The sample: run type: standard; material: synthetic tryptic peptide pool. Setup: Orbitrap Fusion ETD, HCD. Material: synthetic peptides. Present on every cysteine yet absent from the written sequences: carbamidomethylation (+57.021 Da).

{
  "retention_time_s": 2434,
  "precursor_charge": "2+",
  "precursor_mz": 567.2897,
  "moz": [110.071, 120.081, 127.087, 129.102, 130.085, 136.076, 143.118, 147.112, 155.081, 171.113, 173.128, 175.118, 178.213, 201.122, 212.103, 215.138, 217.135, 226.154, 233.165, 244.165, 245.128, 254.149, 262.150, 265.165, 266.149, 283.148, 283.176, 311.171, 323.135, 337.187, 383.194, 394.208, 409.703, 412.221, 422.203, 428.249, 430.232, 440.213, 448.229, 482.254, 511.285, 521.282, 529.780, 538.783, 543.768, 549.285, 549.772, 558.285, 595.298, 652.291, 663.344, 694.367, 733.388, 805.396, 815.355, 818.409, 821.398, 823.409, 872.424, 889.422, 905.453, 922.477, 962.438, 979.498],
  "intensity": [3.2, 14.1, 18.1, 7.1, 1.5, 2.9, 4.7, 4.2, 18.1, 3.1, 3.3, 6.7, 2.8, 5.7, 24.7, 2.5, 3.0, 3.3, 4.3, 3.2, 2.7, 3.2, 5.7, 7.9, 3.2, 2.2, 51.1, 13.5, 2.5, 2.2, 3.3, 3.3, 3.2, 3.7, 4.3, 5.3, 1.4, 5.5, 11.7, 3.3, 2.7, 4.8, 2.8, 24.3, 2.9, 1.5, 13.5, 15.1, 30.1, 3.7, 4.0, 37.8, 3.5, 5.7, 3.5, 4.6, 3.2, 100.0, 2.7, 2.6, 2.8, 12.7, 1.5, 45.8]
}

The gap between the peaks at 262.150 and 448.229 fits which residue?
Gap of 186.079 observed, consistent with residue mass 186.079 for tryptophan (W).

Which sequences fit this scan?
GPGVEVFWSR - 0.99

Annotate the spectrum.
175.118 y1; 262.150 y2; 448.229 y3; 595.298 y4; 694.367 y5; 823.409 y6; 922.477 y7; 979.498 y8; 538.783 y9^2; 155.081 b2; 212.103 b3; 311.171 b4; 440.213 b5; 872.424 b8; 805.396 y6-H2O; 905.453 y7-NH3; 422.203 b5-H2O; 127.087 a2; 283.176 a4; 412.221 a5; 558.285 parent-H2O^2; 254.149 internal-PGV; 383.194 internal-PGVE; 482.254 internal-PGVEV; 120.081 Imm-F

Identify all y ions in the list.
y1, y2, y3, y4, y5, y6, y7, y8 and y9.